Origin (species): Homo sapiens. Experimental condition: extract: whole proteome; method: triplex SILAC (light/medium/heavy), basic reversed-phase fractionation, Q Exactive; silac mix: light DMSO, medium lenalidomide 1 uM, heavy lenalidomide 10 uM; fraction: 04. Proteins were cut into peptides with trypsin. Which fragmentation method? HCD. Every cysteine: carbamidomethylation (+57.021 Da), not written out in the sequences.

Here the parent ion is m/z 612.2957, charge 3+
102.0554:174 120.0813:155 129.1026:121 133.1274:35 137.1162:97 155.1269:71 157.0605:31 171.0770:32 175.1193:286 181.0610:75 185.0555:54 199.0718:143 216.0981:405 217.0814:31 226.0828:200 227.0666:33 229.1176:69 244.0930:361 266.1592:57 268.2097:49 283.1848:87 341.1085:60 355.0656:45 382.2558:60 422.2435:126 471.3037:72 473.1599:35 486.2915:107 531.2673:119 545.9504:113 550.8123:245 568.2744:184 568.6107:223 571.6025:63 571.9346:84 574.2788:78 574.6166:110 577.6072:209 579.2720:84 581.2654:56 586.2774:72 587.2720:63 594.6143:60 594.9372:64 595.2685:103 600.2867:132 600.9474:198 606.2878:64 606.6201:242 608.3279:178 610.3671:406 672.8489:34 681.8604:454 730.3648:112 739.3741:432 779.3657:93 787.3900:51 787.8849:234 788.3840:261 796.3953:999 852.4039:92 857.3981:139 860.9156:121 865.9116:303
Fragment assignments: 175.1193 [y1 +R] | 471.3037 [y4 +PAK] | 422.2435 [y7^2 +SER] | 486.2915 [y8^2 +K] | 550.8123 [y9^2 +E] | 608.3279 [y10^2 +D] | 681.8604 [y11^2 +F] | 739.3741 [y12^2 +D] | 796.3953 [y13^2 +N] | 531.2673 [y13^3] | 860.9156 [y14^2 +E] | 574.2788 [y14^3] | 244.0930 [b2 +NE] | 473.1599 [b4 +ND] | 672.8489 [y11-H2O^2] | 730.3648 [y12-H2O^2] | 787.3900 [y13-H2O^2] | 787.8849 [y13-NH3^2] | 852.4039 [y14-NH3^2] | 226.0828 [b2-H2O] | 227.0666 [b2-NH3] | 341.1085 [b3-NH3] | 216.0981 [a2] | 606.2878 [p-H2O^3] | 606.6201 [p-NH3^3] | 199.0718 [internal-SE-H2O] | 217.0814 [internal-SE] | 102.0554 [Imm-E] | 120.0813 [Imm-F] | 574.6166 [y14^3 isotope] | 788.3840 [y13-NH3^2 isotope]
Likeliest peptide: NENDFDEKSERPAKR
Estimated confidence: secure, 99%
Mods: none | Theoretical neutral mass: 1833.8606 Da | Precursor error: +2.6 ppm | Taxon: Homo sapiens